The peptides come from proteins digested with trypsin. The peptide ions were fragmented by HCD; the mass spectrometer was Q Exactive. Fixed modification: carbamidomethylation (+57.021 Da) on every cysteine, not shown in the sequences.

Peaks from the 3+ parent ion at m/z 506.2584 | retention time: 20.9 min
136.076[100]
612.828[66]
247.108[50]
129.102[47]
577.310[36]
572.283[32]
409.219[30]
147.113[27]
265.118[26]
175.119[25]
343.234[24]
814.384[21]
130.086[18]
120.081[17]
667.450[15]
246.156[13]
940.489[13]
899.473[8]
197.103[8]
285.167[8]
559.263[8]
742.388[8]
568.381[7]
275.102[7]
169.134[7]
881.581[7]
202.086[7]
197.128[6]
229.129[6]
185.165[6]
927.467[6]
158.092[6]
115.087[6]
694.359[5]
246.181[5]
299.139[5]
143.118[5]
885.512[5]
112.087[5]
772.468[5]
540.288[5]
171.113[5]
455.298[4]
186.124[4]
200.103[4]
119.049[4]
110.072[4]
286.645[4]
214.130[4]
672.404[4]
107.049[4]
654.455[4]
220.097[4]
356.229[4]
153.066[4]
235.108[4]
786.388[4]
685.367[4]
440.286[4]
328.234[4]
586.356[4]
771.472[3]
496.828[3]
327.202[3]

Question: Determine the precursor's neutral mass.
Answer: 1515.753 Da, from (m/z − 1.00728) × 3.

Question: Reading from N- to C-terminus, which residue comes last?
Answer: Arginine, R.

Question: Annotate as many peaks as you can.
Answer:
* 175.12 = y1 +R
* 246.16 = y2 +A
* 409.22 = y3 +Y
* 572.28 = y4 +Y
* 286.65 = y4^2
* 685.37 = y5 +L
* 742.39 = y6 +G
* 940.49 = y8 +PT
* 577.31 = y10^2 +GR
* 612.83 = y11^2 +A
* 694.36 = y12^2 +Y
* 158.09 = y1-17
* 229.13 = y2-17
* 540.29 = y9-17^2
* 275.10 = b2-18
* 559.26 = b5-18
* 814.38 = b8-18
* 927.47 = b9-18
* 265.12 = a2
* 143.12 = GL-28 internal
* 171.11 = GL internal
* 214.13 = GR internal
* 235.11 = YA internal
* 285.17 = AGR internal
* 112.09 = imm. R-17
* 136.08 = imm. Y

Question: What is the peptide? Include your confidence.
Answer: EYAGRPTGLYYAR [99%]